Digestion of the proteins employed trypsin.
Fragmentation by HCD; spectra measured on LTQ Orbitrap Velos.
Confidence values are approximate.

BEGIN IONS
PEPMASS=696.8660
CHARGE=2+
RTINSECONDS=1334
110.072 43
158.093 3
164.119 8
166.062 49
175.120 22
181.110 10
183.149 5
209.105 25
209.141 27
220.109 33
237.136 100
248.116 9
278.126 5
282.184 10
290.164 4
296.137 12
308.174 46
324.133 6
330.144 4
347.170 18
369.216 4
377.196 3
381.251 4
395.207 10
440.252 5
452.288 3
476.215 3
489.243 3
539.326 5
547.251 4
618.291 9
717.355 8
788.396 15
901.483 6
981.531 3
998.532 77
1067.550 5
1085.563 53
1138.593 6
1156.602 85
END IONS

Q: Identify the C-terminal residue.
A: Arginine, symbol R.

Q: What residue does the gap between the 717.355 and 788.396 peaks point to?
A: Between the peaks lies a gap of 71.041, matching alanine (A), for which the residue mass is 71.037.

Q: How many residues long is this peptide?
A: 14 amino acid residues.

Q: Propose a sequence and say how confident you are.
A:
* VHASPIAVAAEGDR: 0.99

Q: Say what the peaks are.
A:
y1: 175.120
y3: 347.170
y4: 476.215
y5: 547.251
y6: 618.291
y7: 717.355
y8: 788.396
y9: 901.483
y10: 998.532
y11: 1085.563
y12: 1156.602
b2: 237.136
b3: 308.174
b4: 395.207
y1-NH3: 158.093
y3-NH3: 330.144
y11-H2O: 1067.550
y12-H2O: 1138.593
b3-H2O: 290.164
b4-H2O: 377.196
a2: 209.141
HA-CO internal: 181.110
HA internal: 209.105
HAS-H2O internal: 278.126
PIA internal: 282.184
HAS internal: 296.137
ASPI internal: 369.216
PIAV internal: 381.251
PIAVA internal: 452.288
immonium H: 110.072

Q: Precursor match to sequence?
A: The expected m/z is 696.8651, making the error +1.2 ppm.